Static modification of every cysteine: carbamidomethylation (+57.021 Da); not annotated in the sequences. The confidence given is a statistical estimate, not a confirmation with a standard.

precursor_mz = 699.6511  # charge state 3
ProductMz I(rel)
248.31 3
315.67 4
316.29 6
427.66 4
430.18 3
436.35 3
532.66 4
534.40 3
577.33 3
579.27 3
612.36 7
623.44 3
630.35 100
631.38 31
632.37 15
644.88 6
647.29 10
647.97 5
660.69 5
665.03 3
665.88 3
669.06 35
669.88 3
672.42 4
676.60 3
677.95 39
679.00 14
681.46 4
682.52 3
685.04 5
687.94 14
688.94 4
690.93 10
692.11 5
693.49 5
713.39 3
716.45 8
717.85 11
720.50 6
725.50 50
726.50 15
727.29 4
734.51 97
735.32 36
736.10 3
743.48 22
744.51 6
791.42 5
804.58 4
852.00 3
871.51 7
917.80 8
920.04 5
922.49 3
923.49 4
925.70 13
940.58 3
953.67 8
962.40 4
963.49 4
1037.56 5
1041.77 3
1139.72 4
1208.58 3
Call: EEVNHAEMDGNQLPPGMTK
Confidence in the match: 99%
Modifications: none | Calculated monoisotopic mass: 2095.9303 Da | Mass error: +0.6 ppm | Intensity explained: 61% | Bond coverage: 7 of 18 | Protein match: AAA family ATPase (B2M23_08370, A0AAC9QU19) | Residues: 62-80 | Organism: Eubacterium limosum | Observed mass: 2095.931 Da | Stretches of unproven order: V3-E7, D9-N11, P14-M17, T18-K19
Explained peaks:
* 248.31 = y2
* 630.35 = y6
* 743.48 = y7
* 871.51 = y8
* 579.27 = y11^2+
* 644.88 = y12^2+
* 920.04 = y17^2+
* 940.58 = b8
* 677.95 = b12^2+
* 734.51 = b13^2+
* 925.70 = b17^2+
* 612.36 = y6-H2O
* 791.42 = b7-H2O
* 922.49 = b8-H2O
* 669.06 = b12-H2O^2+
* 725.50 = b13-H2O^2+ or y7-H2O
* 631.38 = y6 isotope
* 744.51 = y7 isotope

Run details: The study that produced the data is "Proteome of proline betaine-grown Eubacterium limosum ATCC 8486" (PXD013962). Species of origin: Eubacterium limosum. Sample conditions: strain: ATCC 8486; material: cells; medium: defined medium with 50 mM proline betaine; treatment: growth substrate proline betaine. The protease here was trypsin. Source instrument: Orbitrap Fusion. Expect fragment mass errors of up to 0.5 m/z.